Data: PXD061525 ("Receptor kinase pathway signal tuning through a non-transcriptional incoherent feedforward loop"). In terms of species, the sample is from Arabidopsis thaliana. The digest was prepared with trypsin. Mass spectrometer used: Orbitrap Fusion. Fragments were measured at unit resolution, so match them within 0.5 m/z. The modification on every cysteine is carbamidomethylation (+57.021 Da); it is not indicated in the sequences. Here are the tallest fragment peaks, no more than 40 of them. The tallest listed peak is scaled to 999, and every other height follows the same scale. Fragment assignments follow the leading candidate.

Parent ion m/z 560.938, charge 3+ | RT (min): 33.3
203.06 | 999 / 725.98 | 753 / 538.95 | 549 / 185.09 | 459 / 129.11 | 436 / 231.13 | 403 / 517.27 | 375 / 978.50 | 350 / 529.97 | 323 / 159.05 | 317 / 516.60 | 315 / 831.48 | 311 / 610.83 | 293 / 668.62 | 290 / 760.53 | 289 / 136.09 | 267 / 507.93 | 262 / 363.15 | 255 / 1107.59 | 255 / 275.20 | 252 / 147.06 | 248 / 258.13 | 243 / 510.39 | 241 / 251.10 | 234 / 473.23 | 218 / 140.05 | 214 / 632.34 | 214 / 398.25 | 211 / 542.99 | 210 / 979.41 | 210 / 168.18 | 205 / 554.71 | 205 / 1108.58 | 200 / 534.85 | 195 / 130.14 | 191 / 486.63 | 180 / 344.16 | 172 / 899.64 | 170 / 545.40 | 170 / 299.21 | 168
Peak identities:
a2: 203.06
y12 2+: 725.98
y1-H2O: 129.11
b2: 231.13
y4: 517.27
y8: 978.50
y7: 831.48
y10 2+: 610.83
y11 2+: 668.62
y6: 760.53
y9: 1107.59
y2: 275.20
y1: 147.06
y2-NH3: 258.13
y5: 632.34
y8 isotope: 979.41
y9 isotope: 1108.58
y9-H2O 2+: 545.40
First choice: TEDDIEFAKDLEQK (secure, 99%)
Mods: none | Chemical formula: C72H113N17O29 | Theoretical neutral mass: 1679.7890 Da | Bond coverage: 11 of 13 | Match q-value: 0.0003